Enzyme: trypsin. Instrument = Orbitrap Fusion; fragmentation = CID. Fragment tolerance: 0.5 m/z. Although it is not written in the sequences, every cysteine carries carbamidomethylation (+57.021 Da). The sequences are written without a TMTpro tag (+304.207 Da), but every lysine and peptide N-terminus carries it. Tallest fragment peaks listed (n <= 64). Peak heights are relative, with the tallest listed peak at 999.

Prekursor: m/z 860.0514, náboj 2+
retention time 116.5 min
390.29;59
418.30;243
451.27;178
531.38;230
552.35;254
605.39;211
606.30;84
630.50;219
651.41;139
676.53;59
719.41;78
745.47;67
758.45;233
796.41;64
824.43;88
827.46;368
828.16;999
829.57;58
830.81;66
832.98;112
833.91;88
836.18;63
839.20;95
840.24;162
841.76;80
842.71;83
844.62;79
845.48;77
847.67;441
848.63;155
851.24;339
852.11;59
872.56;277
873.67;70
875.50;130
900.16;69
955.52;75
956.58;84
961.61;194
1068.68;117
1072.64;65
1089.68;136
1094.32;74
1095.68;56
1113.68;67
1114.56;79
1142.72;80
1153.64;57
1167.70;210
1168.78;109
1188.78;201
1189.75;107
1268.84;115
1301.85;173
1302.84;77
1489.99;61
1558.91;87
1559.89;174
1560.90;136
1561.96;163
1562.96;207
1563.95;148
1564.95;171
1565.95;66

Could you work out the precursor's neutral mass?
Using (m/z − 1.00728) × 2, the mass is 1718.088 Da.

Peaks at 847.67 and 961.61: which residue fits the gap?
A residue mass of 114.04, that of asparagine (N), matches the observed gap of 113.94.

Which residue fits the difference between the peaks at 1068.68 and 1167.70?
The distance between the peaks is 99.02, which fits the residue mass of valine (V), 99.07.

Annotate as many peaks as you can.
a1	390.29
b1	418.30
y1	451.27
b2	531.38
y2	552.35
b3	630.50
y3	651.41
b4	758.45
y5-H2O	829.57
a5	844.62
y5	847.67
y5 13C	848.63
precursor-H2O++	851.24
b5	872.56
b5 13C	873.67
y6	961.61
b7	1068.68
y7-NH3	1072.64
y7	1089.68
b8	1167.70
b8 13C	1168.78
y8	1188.78
y8 13C	1189.75
b9	1268.84
y9	1301.85
y9 13C	1302.84

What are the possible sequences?
LIVQNPVVTK
Estimated probability: 99%

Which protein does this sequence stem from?
Ubiquitin carboxyl-terminal hydrolase 34 (USP34, Q70CQ2), residues 2818 to 2827.

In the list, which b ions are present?
b1, b2, b3, b4, b5, b7, b8 and b9.